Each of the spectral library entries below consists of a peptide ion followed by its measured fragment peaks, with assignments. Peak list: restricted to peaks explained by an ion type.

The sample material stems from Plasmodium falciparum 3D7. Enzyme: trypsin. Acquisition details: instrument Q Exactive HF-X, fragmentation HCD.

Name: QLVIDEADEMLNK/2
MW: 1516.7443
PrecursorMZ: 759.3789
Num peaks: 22
129.103 83 y1-H2O
214.155 100 a2
224.140 34 b2-H2O
242.151 68 b2
261.157 32 y2
323.209 28 b3-H2O
324.194 31 b3-NH3
341.219 62 b3
374.240 19 y3
437.276 8 b4-NH3
505.280 21 y4
617.306 8 y5-NH3
634.320 20 y5
680.353 9 b6-H2O
749.351 15 y6
750.370 23 parent-H2O++
820.384 16 y7
949.425 22 y8
995.469 15 b9-H2O
1064.457 64 y9
1177.530 40 y10
1276.625 54 y11
How sure: firm, 99%

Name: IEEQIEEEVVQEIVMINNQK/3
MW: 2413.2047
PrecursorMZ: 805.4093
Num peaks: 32
215.141 26 a2
228.135 29 int. VQ
243.134 31 b2
258.109 43 int. EQ
357.178 20 int. VQE
371.194 16 int. EQI
372.181 15 b3
387.152 12 int. EEQ
389.212 21 y3
483.213 8 b4-NH3
486.230 17 y4-NH3
500.234 29 b4
503.258 55 y4
599.310 10 y5-NH3
613.322 23 b5
616.341 67 y5
730.358 14 y6-NH3
742.359 19 b6
747.385 85 y6
829.409 14 y7-NH3
846.451 100 y7
871.397 23 b7
959.539 37 y8
1000.453 43 b8
1071.519 9 a9
1088.587 27 y9
1099.518 44 b9
1198.582 16 b10
1199.585 22 y10-NH3
1216.625 18 y10
1455.673 9 b12
1456.680 10 b12 13C
How sure: firm, 99%

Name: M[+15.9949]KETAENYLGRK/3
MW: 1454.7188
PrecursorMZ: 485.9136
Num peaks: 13
102.056 20 Imm-E
129.103 56 y1-H2O
130.086 12 y1-NH3
136.076 100 Imm-Y
276.138 11 b2
360.238 63 y3
375.719 9 y6++
473.321 63 y4
577.270 14 b5
636.380 26 y5
706.318 10 b6
750.433 10 y6
820.349 11 b7
How sure: firm, 99%

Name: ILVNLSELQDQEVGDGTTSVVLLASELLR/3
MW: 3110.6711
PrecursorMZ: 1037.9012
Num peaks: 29
227.176 33 b2
228.135 14 int. NL
288.204 15 y2
326.245 12 b3
327.204 13 int. LVN
330.166 10 int. LSE
401.288 16 y3
440.291 23 b4
530.330 27 y4
553.373 22 b5
617.351 64 y5
688.402 100 y6
751.428 12 b7-H2O
769.443 23 b7
801.486 78 y7
882.540 22 b8
914.570 81 y8
1013.638 99 y9
1112.712 36 y10
1125.602 11 b10
1199.746 45 y11
1300.797 32 y12
1365.691 10 b12-NH3
1382.727 20 b12
1458.837 14 y14
1481.795 20 b13
1573.862 9 y15
1612.865 10 y16-H2O
1630.901 35 y16
How sure: firm, 99%